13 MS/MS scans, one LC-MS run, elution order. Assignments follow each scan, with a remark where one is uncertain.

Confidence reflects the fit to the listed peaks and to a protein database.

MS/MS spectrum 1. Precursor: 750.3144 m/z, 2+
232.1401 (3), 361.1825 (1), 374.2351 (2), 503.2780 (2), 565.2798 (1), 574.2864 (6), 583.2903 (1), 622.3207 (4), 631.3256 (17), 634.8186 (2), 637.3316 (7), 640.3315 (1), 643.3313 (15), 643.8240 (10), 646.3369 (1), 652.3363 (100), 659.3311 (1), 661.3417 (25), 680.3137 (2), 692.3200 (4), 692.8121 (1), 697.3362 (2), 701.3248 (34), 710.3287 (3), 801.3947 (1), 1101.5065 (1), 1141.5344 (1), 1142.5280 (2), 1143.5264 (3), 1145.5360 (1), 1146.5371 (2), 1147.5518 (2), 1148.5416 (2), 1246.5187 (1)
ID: (+304.21)-S(+79.97)ESS(+79.97)QREGR 45%; or (+304.21)-S(+79.97)ES(+79.97)SQREGR 45%
Source protein: Serine/arginine-rich splicing factor 4 (SRSF4, Q08170) | Neutral mass: 1498.614 Da
Fragment annotation (best match):
232.1401 3 y2
361.1825 1 y3
374.2351 2 ?
503.2780 2 b2-H3PO4
565.2798 1 ?
574.2864 6 ?
583.2903 1 ?
622.3207 4 ?
631.3256 17 ?
634.8186 2 ?
637.3316 7 ?
640.3315 1 ?
643.3313 15 ?
643.8240 10 ?
646.3369 1 ?
652.3363 100 ?
659.3311 1 ?
661.3417 25 ?
680.3137 2 ?
692.3200 4 ?
692.8121 1 ?
697.3362 2 ?
701.3248 34 precursor-H3PO4²⁺
710.3287 3 ?
801.3947 1 y7-H3PO4
1101.5065 1 ?
1141.5344 1 ?
1142.5280 2 ?
1143.5264 3 ?
1145.5360 1 ?
1146.5371 2 ?
1147.5518 2 ?
1148.5416 2 ?
1246.5187 1 ?

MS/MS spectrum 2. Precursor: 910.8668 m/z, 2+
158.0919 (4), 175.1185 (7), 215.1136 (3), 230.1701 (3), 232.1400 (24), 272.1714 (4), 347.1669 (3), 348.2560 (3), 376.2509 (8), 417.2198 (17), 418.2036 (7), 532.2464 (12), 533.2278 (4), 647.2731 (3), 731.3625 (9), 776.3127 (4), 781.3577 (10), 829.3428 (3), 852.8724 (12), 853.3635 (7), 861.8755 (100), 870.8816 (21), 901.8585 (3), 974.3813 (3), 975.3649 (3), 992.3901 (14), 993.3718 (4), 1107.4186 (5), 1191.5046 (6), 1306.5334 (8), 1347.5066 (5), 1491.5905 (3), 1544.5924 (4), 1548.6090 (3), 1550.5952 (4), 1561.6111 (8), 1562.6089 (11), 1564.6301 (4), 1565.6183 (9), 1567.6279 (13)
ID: (+304.21)-AGNS(+79.97)DSEEDDANGR 99%
Neutral mass: 1819.719 Da
Fragment annotation:
158.0919 4 y1-NH3
175.1185 7 y1
215.1136 3 y2-NH3
230.1701 3 ?
232.1400 24 y2
272.1714 4 ?
347.1669 3 ?
348.2560 3 a1
376.2509 8 b1
417.2198 17 y4
418.2036 7 ?
532.2464 12 y5
533.2278 4 ?
647.2731 3 y6
731.3625 9 b5-H3PO4
776.3127 4 y7
781.3577 10 ?
829.3428 3 b5
852.8724 12 ?
853.3635 7 ?
861.8755 100 precursor-H3PO4²⁺
870.8816 21 ?
901.8585 3 precursor-H2O²⁺
974.3813 3 y9-H2O
975.3649 3 y9-NH3
992.3901 14 y9
993.3718 4 ?
1107.4186 5 y10
1191.5046 6 b9-H3PO4
1306.5334 8 b10-H3PO4
1347.5066 5 y13-H3PO4
1491.5905 3 ?
1544.5924 4 ?
1548.6090 3 ?
1550.5952 4 ?
1561.6111 8 ?
1562.6089 11 ?
1564.6301 4 ?
1565.6183 9 ?
1567.6279 13 ?

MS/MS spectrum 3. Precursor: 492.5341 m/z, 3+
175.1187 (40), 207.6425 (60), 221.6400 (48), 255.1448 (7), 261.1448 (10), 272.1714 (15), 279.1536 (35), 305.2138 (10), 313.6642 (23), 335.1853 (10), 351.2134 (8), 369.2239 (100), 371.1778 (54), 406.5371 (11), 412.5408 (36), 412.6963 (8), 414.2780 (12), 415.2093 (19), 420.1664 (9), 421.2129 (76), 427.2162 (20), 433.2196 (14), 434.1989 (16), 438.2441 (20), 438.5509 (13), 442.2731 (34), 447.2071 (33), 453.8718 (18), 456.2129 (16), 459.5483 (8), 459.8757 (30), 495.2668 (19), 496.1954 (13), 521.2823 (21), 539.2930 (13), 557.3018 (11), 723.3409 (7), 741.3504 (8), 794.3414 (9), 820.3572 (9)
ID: (+304.21)-HDS(+79.97)DTS(+79.97)PPR 98%
Source protein: BUD13 homolog (BUD13, Q9BRD0) | Neutral mass: 1474.580 Da
Fragment annotation:
175.1187 40 y1
207.6425 60 ?
221.6400 48 b1²⁺
255.1448 7 y2-NH3
261.1448 10 ?
272.1714 15 y2
279.1536 35 b2²⁺
305.2138 10 whole tag
313.6642 23 b3-H3PO4²⁺
335.1853 10 ?
351.2134 8 y3-H2O
369.2239 100 y3
371.1778 54 b4-H3PO4²⁺
406.5371 11 ?
412.5408 36 ?
412.6963 8 ?
414.2780 12 a1
415.2093 19 ?
420.1664 9 b4²⁺
421.2129 76 ?
427.2162 20 ?
433.2196 14 ?
434.1989 16 ?
438.2441 20 y4-H3PO4
438.5509 13 ?
442.2731 34 b1
447.2071 33 ?
453.8718 18 ?
456.2129 16 ?
459.5483 8 ?
459.8757 30 precursor-H3PO4³⁺
495.2668 19 ?
496.1954 13 ?
521.2823 21 ?
539.2930 13 b2-H2O
557.3018 11 b2
723.3409 7 ?
741.3504 8 b4-H3PO4
794.3414 9 ?
820.3572 9 ?

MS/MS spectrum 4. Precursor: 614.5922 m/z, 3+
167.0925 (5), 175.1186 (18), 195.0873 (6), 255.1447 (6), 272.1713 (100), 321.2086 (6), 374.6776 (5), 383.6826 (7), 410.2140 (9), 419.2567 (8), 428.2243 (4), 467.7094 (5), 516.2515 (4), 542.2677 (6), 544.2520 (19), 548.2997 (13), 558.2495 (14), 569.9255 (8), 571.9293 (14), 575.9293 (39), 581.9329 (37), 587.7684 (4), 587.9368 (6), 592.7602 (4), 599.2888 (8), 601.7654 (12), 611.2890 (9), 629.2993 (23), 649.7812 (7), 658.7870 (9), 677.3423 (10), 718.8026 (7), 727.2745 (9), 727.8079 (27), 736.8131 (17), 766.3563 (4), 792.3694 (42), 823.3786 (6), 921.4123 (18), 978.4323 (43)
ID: (+304.21)-NEEDEGHSNSS(+79.97)PR 95%
Source protein: Heterogeneous nuclear ribonucleoprotein D0 (HNRNPD, Q14103) | Neutral mass: 1840.755 Da
Fragment annotation:
167.0925 5 int. GH-CO
175.1186 18 y1
195.0873 6 int. GH
255.1447 6 y2-NH3
272.1713 100 y2
321.2086 6 ?
374.6776 5 ?
383.6826 7 y7-H3PO4²⁺
410.2140 9 ?
419.2567 8 b1
428.2243 4 y4-H3PO4
467.7094 5 ?
516.2515 4 ?
542.2677 6 y5-H3PO4
544.2520 19 ?
548.2997 13 b2
558.2495 14 b7²⁺
569.9255 8 ?
571.9293 14 ?
575.9293 39 ?
581.9329 37 precursor-H3PO4³⁺
587.7684 4 ?
587.9368 6 ?
592.7602 4 b8-H2O²⁺
599.2888 8 ?
601.7654 12 b8²⁺
611.2890 9 ?
629.2993 23 y6-H3PO4
649.7812 7 b9-H2O²⁺
658.7870 9 b9²⁺
677.3423 10 b3
718.8026 7 ?
727.2745 9 y6
727.8079 27 ?
736.8131 17 b11-H3PO4²⁺
766.3563 4 y7-H3PO4
792.3694 42 b4
823.3786 6 y8-H3PO4
921.4123 18 b5
978.4323 43 b6

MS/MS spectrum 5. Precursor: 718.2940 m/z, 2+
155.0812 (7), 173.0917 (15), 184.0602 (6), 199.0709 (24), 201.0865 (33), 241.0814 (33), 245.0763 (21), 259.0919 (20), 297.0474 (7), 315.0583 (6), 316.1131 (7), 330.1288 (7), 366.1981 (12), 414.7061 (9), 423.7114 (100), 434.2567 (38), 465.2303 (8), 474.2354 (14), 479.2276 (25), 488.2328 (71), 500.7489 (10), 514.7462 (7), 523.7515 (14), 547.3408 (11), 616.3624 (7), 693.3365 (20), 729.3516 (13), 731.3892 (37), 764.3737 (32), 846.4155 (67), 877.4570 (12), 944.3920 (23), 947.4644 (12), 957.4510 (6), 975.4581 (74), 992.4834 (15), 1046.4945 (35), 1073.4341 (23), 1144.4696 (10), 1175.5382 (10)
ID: (+304.21)-GDSEALDEES(+79.97) 90%
Source protein: Hepatoma-derived growth factor-related protein 2 (HDGFL2, Q7Z4V5) | Neutral mass: 1434.573 Da
Fragment annotation:
155.0812 7 ?
173.0917 15 ?
184.0602 6 ?
199.0709 24 ?
201.0865 33 ?
241.0814 33 ?
245.0763 21 ?
259.0919 20 ?
297.0474 7 y2-H2O
315.0583 6 y2
316.1131 7 ?
330.1288 7 ?
366.1981 12 ?
414.7061 9 ?
423.7114 100 ?
434.2567 38 ?
465.2303 8 ?
474.2354 14 ?
479.2276 25 ?
488.2328 71 ?
500.7489 10 ?
514.7462 7 ?
523.7515 14 ?
547.3408 11 ?
616.3624 7 ?
693.3365 20 b4
729.3516 13 ?
731.3892 37 ?
764.3737 32 b5
846.4155 67 ?
877.4570 12 b6
944.3920 23 ?
947.4644 12 ?
957.4510 6 ?
975.4581 74 ?
992.4834 15 b7
1046.4945 35 ?
1073.4341 23 ?
1144.4696 10 ?
1175.5382 10 ?

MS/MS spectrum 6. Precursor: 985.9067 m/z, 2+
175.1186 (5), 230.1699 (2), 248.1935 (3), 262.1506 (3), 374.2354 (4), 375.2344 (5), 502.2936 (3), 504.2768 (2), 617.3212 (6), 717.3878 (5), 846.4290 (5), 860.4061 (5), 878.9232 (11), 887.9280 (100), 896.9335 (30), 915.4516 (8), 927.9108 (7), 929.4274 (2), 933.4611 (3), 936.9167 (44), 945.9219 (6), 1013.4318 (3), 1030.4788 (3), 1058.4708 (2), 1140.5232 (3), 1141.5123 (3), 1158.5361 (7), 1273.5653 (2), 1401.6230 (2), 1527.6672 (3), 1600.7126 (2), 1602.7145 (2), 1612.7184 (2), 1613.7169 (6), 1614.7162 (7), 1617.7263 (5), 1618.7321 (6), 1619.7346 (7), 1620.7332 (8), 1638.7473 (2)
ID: (+304.21)-S(+79.97)QDQDS(+79.97)EVNELSR 99%
Source protein: Zinc finger CCCH domain-containing protein 18 (ZC3H18, Q86VM9) | Neutral mass: 1969.799 Da
Fragment annotation:
175.1186 5 y1
230.1699 2 ?
248.1935 3 ?
262.1506 3 y2
374.2354 4 ?
375.2344 5 y3
502.2936 3 b2-H3PO4
504.2768 2 y4
617.3212 6 b3-H3PO4
717.3878 5 y6
846.4290 5 y7
860.4061 5 b5-H3PO4
878.9232 11 ?
887.9280 100 ?
896.9335 30 ?
915.4516 8 y8-H3PO4
927.9108 7 ?
929.4274 2 ?
933.4611 3 ?
936.9167 44 precursor-H3PO4²⁺
945.9219 6 ?
1013.4318 3 y8
1030.4788 3 y9-H3PO4
1058.4708 2 ?
1140.5232 3 ?
1141.5123 3 ?
1158.5361 7 y10-H3PO4
1273.5653 2 y11-H3PO4
1401.6230 2 y12-H3PO4
1527.6672 3 ?
1600.7126 2 ?
1602.7145 2 ?
1612.7184 2 ?
1613.7169 6 ?
1614.7162 7 ?
1617.7263 5 ?
1618.7321 6 ?
1619.7346 7 ?
1620.7332 8 ?
1638.7473 2 ?

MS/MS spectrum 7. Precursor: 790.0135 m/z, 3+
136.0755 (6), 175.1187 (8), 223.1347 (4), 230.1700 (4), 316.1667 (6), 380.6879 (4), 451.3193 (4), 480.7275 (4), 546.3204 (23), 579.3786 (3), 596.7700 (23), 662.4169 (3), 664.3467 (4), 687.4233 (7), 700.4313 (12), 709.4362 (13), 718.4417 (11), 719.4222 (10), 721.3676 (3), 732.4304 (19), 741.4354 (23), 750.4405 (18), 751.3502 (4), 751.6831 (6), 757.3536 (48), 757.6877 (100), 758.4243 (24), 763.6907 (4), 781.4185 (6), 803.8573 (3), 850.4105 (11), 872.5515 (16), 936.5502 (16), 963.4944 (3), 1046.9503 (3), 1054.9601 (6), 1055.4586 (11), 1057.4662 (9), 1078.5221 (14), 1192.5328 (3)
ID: (+304.21)-TEEGEIDYS(+79.97)AEEGENRR 99%
Source protein: Heterogeneous nuclear ribonucleoprotein L-like (HNRNPLL, Q8WVV9) | Neutral mass: 2367.019 Da
Fragment annotation:
136.0755 6 imm. Y
175.1187 8 y1
223.1347 4 y3²⁺
230.1700 4 ?
316.1667 6 y5²⁺
380.6879 4 y6²⁺
451.3193 4 ?
480.7275 4 y8²⁺
546.3204 23 ?
579.3786 3 ?
596.7700 23 y10-H3PO4²⁺
662.4169 3 ?
664.3467 4 b3
687.4233 7 ?
700.4313 12 ?
709.4362 13 ?
718.4417 11 ?
719.4222 10 ?
721.3676 3 b4
732.4304 19 ?
741.4354 23 ?
750.4405 18 ?
751.3502 4 ?
751.6831 6 ?
757.3536 48 precursor-H3PO4³⁺
757.6877 100 precursor-H3PO4³⁺ 13C
758.4243 24 ?
763.6907 4 ?
781.4185 6 ?
803.8573 3 y14-H3PO4²⁺
850.4105 11 b5
872.5515 16 ?
936.5502 16 ?
963.4944 3 b6
1046.9503 3 ?
1054.9601 6 ?
1055.4586 11 ?
1057.4662 9 ?
1078.5221 14 b7
1192.5328 3 y10-H3PO4

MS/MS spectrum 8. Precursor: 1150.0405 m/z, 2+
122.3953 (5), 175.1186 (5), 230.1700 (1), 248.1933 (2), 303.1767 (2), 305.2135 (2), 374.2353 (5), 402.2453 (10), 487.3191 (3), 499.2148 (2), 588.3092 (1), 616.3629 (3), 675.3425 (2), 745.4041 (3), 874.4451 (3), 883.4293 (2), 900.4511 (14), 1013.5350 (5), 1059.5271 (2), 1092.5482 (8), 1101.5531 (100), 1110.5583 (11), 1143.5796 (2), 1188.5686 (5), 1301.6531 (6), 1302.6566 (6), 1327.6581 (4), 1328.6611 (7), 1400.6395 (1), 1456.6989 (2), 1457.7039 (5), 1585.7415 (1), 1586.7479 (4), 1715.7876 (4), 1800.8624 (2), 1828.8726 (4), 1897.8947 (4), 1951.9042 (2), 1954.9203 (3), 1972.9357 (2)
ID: (+304.21)-S(+79.97)LEEEGQELPQSADVQR 99%
Source protein: Nestin (NES, P48681) | Neutral mass: 2298.066 Da
Fragment annotation:
122.3953 5 ?
175.1186 5 y1
230.1700 1 ?
248.1933 2 ?
303.1767 2 y2
305.2135 2 whole tag
374.2353 5 ?
402.2453 10 y3
487.3191 3 b2-H3PO4
499.2148 2 int. PQSAD
588.3092 1 y5
616.3629 3 b3-H3PO4
675.3425 2 y6
745.4041 3 b4-H3PO4
874.4451 3 b5-H3PO4
883.4293 2 y8-NH3
900.4511 14 y8
1013.5350 5 y9
1059.5271 2 b7-H3PO4
1092.5482 8 ?
1101.5531 100 ?
1110.5583 11 ?
1143.5796 2 ?
1188.5686 5 b8-H3PO4
1301.6531 6 b9-H3PO4
1302.6566 6 b9-H3PO4 13C
1327.6581 4 y12
1328.6611 7 ?
1400.6395 1 ?
1456.6989 2 y13
1457.7039 5 ?
1585.7415 1 y14
1586.7479 4 ?
1715.7876 4 ?
1800.8624 2 ?
1828.8726 4 ?
1897.8947 4 ?
1951.9042 2 ?
1954.9203 3 ?
1972.9357 2 ?

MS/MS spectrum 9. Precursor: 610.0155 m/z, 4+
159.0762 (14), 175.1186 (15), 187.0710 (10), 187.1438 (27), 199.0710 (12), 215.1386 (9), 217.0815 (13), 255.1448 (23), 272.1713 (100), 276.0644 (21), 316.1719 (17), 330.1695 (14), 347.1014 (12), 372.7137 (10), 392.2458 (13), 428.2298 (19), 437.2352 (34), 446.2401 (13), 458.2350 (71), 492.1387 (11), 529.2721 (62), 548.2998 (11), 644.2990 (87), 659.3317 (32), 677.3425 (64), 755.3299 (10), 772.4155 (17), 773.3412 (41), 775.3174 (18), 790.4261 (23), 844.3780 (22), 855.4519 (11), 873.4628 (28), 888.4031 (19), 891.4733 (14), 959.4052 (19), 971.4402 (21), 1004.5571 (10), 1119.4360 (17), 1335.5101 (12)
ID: (+304.21)-SS(+79.97)SEITLSEC(+57.02)DAEDAGEPR 60%; or (+304.21)-SSS(+79.97)EITLSEC(+57.02)DAEDAGEPR 35%
Source protein: Signal-induced proliferation-associated 1-like protein 3 (SIPA1L3, O60292) | Neutral mass: 2436.033 Da
Fragment annotation (best match):
159.0762 14 int. DA-CO
175.1186 15 y1
187.0710 10 int. DA
187.1438 27 int. IT-CO
199.0710 12 int. SE-H2O
215.1386 9 int. IT
217.0815 13 int. SE
255.1448 23 y2-NH3
272.1713 100 y2
276.0644 21 int. C(+57.02)D
316.1719 17 ?
330.1695 14 ?
347.1014 12 int. C(+57.02)DA
372.7137 10 ?
392.2458 13 b1
428.2298 19 ?
437.2352 34 ?
446.2401 13 ?
458.2350 71 y4
492.1387 11 int. SEC(+57.02)D
529.2721 62 y5
548.2998 11 b3-H3PO4
644.2990 87 y6
659.3317 32 ?
677.3425 64 b4-H3PO4
755.3299 10 y7-H2O
772.4155 17 ?
773.3412 41 y7
775.3174 18 b4
790.4261 23 b5-H3PO4
844.3780 22 y8
855.4519 11 ?
873.4628 28 ?
888.4031 19 b5
891.4733 14 b6-H3PO4
959.4052 19 y9
971.4402 21 b6-H2O
1004.5571 10 b7-H3PO4
1119.4360 17 y10
1335.5101 12 y12

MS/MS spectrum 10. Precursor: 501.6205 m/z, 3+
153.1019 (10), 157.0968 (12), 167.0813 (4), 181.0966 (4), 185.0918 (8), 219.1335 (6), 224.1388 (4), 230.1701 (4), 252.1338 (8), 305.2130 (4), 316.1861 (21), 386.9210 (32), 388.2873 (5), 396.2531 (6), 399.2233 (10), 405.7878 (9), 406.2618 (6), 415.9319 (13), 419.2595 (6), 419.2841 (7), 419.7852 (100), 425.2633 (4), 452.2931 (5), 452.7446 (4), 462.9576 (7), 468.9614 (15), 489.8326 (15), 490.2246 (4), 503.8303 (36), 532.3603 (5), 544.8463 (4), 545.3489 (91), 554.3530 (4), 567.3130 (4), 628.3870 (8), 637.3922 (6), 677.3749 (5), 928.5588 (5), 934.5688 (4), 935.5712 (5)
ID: (+304.21)-TK(+304.21)PAT(+79.97)PSL 99%
Source protein: Protein bicaudal D homolog 2 (BICD2, Q8TD16) | Neutral mass: 1501.840 Da
Fragment annotation:
153.1019 10 ?
157.0968 12 int. PS-CO
167.0813 4 int. PS-H2O
181.0966 4 ?
185.0918 8 int. PS
219.1335 6 y2
224.1388 4 ?
230.1701 4 ?
252.1338 8 ?
305.2130 4 whole tag
316.1861 21 y3
386.9210 32 ?
388.2873 5 ?
396.2531 6 ?
399.2233 10 y4-H3PO4
405.7878 9 ?
406.2618 6 b1
415.9319 13 ?
419.2595 6 ?
419.2841 7 ?
419.7852 100 b2²⁺
425.2633 4 ?
452.2931 5 ?
452.7446 4 ?
462.9576 7 ?
468.9614 15 precursor-H3PO4³⁺
489.8326 15 ?
490.2246 4 ?
503.8303 36 b4²⁺
532.3603 5 ?
544.8463 4 ?
545.3489 91 b5-H3PO4²⁺
554.3530 4 ?
567.3130 4 y6-H3PO4
628.3870 8 ?
637.3922 6 b7-H3PO4²⁺
677.3749 5 b7-H2O²⁺
928.5588 5 ?
934.5688 4 ?
935.5712 5 ?

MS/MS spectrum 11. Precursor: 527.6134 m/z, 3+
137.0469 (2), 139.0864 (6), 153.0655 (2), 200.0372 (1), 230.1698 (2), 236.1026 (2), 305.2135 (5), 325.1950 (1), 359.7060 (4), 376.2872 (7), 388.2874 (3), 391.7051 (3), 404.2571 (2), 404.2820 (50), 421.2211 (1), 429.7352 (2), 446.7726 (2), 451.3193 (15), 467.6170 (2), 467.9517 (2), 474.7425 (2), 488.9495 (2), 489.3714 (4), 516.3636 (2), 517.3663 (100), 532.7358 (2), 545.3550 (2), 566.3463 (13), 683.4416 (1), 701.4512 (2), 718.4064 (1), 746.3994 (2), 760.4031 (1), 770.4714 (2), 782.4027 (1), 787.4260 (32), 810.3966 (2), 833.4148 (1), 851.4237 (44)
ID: (+304.21)-VLPSS(+79.97)M(+15.99)DK(+304.21) 98%
Source protein: Uncharacterized protein KIAA1671 (KIAA1671, Q9BY89) | Neutral mass: 1579.818 Da
Fragment annotation:
137.0469 2 ?
139.0864 6 ?
153.0655 2 ?
200.0372 1 ?
230.1698 2 ?
236.1026 2 ?
305.2135 5 whole tag
325.1950 1 ?
359.7060 4 ?
376.2872 7 a1
388.2874 3 ?
391.7051 3 y4-H3PO4²⁺
404.2571 2 ?
404.2820 50 b1
421.2211 1 ?
429.7352 2 ?
446.7726 2 ?
451.3193 15 y1
467.6170 2 ?
467.9517 2 ?
474.7425 2 ?
488.9495 2 ?
489.3714 4 a2
516.3636 2 ?
517.3663 100 b2
532.7358 2 y6²⁺
545.3550 2 ?
566.3463 13 y2
683.4416 1 b4-H2O
701.4512 2 b4
718.4064 1 ?
746.3994 2 ?
760.4031 1 ?
770.4714 2 b5-H3PO4
782.4027 1 y4-H3PO4
787.4260 32 ?
810.3966 2 ?
833.4148 1 ?
851.4237 44 ?

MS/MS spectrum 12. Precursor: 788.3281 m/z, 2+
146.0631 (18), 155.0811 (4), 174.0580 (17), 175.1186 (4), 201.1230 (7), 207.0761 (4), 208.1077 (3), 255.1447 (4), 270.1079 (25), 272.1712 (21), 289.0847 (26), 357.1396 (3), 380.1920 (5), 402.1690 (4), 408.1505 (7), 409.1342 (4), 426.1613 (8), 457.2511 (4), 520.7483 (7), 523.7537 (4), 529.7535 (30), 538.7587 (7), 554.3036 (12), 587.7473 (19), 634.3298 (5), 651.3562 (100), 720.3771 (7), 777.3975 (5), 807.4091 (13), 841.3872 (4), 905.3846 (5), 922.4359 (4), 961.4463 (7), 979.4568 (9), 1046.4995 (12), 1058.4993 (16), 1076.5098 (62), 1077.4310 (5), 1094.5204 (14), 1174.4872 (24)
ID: (+42.01)-MDLPGDSS(+79.97)PPGQPR 95%
Source protein: Proline-rich protein 14 (PRR14, Q9BWN1) | Neutral mass: 1574.642 Da
Fragment annotation:
146.0631 18 a1
155.0811 4 int. PG
174.0580 17 b1
175.1186 4 y1
201.1230 7 ?
207.0761 4 ?
208.1077 3 ?
255.1447 4 y2-NH3
270.1079 25 int. PGD
272.1712 21 y2
289.0847 26 b2
357.1396 3 int. PGDS
380.1920 5 int. PPGQ
402.1690 4 b3
408.1505 7 ?
409.1342 4 ?
426.1613 8 ?
457.2511 4 y4
520.7483 7 ?
523.7537 4 ?
529.7535 30 ?
538.7587 7 y11-H3PO4²⁺
554.3036 12 y5
587.7473 19 y11²⁺
634.3298 5 y6-NH3
651.3562 100 y6
720.3771 7 y7-H3PO4
777.3975 5 ?
807.4091 13 y8-H3PO4
841.3872 4 ?
905.3846 5 y8
922.4359 4 y9-H3PO4
961.4463 7 ?
979.4568 9 y10-H3PO4
1046.4995 12 ?
1058.4993 16 ?
1076.5098 62 y11-H3PO4
1077.4310 5 y10
1094.5204 14 ?
1174.4872 24 y11

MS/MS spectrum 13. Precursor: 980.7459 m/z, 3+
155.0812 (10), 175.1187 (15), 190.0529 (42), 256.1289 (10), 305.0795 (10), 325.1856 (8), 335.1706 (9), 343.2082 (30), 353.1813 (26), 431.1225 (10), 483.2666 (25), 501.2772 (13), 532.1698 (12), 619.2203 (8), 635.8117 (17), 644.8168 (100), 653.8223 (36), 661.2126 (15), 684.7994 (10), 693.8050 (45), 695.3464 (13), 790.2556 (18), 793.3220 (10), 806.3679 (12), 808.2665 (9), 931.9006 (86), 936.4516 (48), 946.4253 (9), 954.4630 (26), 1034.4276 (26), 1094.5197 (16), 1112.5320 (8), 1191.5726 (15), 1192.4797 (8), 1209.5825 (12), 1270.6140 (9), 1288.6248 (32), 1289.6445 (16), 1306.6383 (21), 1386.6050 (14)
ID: (+42.01)-M(+15.99)DSGTEEYELNGGLPPGTPGSPDAS(+79.97)PAR 90%
Source protein: Ninjurin-1 (NINJ1, Q92982) | Neutral mass: 2939.216 Da
Fragment annotation:
155.0812 10 int. PG
175.1187 15 y1
190.0529 42 b1
256.1289 10 int. PGT
305.0795 10 b2
325.1856 8 int. GGLP
335.1706 9 ?
343.2082 30 y3
353.1813 26 int. PPGT
431.1225 10 b4-H2O
483.2666 25 y5-H3PO4
501.2772 13 ?
532.1698 12 b5-H2O
619.2203 8 ?
635.8117 17 ?
644.8168 100 y14-H3PO4²⁺
653.8223 36 ?
661.2126 15 b6-H2O
684.7994 10 y14-H2O²⁺
693.8050 45 y14²⁺
695.3464 13 y7-H3PO4
790.2556 18 b7-H2O
793.3220 10 y7
806.3679 12 ?
808.2665 9 b7
931.9006 86 ?
936.4516 48 y10-H3PO4
946.4253 9 ?
954.4630 26 ?
1034.4276 26 y10
1094.5197 16 y12-H3PO4
1112.5320 8 ?
1191.5726 15 y13-H3PO4
1192.4797 8 ?
1209.5825 12 ?
1270.6140 9 ?
1288.6248 32 y14-H3PO4
1289.6445 16 ?
1306.6383 21 ?
1386.6050 14 y14

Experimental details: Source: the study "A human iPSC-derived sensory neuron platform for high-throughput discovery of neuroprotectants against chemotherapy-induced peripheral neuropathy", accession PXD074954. This one is from Homo sapiens. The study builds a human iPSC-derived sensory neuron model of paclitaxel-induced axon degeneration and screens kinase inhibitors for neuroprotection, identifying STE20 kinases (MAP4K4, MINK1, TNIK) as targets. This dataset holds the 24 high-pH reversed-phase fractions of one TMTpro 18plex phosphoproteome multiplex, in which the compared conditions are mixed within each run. The sample: run type: fraction series; extract: Fe-NTA phosphopeptide enrichment; fraction: 5. Proteolysis was carried out with trypsin. Instrument used: Orbitrap Ascend. Fragmentation used: HCD.